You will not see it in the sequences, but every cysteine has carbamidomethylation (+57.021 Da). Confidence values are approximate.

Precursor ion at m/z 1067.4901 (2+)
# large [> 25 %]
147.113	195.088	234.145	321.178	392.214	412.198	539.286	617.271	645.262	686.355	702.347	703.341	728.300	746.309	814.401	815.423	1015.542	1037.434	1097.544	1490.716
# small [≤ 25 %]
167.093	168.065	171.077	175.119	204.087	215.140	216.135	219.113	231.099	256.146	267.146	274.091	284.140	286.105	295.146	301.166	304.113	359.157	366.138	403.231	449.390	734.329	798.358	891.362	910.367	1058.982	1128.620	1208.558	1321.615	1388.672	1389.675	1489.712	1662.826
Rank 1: STDFGHTYQPWQFFASSK
Probability: 99%
Mass error: +3.0 ppm | Matched intensity: 67% | Protein match: Laminin subunit alpha-5 (Lama5, Q61001) | Organism: Mus musculus | Order taken from the database: S1-D3, F4-H6, Y8-Q9, P10-W11
Assignments: 1037.434 = b9 | 1097.544 = y9 | 321.178 = y3 | 392.214 = y4 | 746.309 = b7 | 539.286 = y5 | 617.271 = a6 | 686.355 = y6 | 412.198 = QPW internal | 645.262 = b6 | 234.145 = y2 | 814.401 = y7 | 728.300 = b7-18 | 147.113 = y1 | 195.088 = GH internal | 1489.712 = y12 | 891.362 = b8-18 | 284.140 = PW internal | 1208.558 = y10-17 | 1058.982 = p-17^2+ | 1389.675 = y11 iso1 | 1388.672 = y11 | 256.146 = PW-28 internal | 171.077 = b2-18 | 216.135 = y2-18 | 798.358 = b13^2+ | 304.113 = b3 | 286.105 = b3-18 | 295.146 = FF internal | 167.093 = GH-28 internal | 219.113 = FA internal

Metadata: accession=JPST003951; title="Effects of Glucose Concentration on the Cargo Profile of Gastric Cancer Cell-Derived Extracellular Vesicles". The sample was obtained from Mus musculus. Recorded for this sample: strain: GAN-KP gastric cancer cells; material: extracellular vesicles from conditioned medium. The enzyme used for digestion was trypsin. Note that the instrument was Q Exactive.